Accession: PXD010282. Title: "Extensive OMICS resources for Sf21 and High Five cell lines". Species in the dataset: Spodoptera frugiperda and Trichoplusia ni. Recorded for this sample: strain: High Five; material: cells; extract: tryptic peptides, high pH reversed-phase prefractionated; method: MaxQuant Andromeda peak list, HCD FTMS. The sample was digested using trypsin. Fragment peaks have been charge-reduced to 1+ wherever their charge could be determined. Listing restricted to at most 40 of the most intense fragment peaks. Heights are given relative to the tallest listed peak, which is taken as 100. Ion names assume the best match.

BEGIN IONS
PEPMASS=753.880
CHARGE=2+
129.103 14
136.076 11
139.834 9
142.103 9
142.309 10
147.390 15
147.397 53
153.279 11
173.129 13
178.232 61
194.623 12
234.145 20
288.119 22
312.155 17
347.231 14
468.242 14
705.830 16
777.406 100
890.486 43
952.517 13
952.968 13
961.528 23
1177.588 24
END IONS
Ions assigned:
234.145: y2
347.231: y3
777.406: y7
890.486: y8
961.528: y9
1177.588: y11
129.103: y1-H2O
312.155: b3-H2O
173.129: a2
288.119: int SEA
Possible peptides:
1. LSESEALN[Deamidated]DSLISK, 80%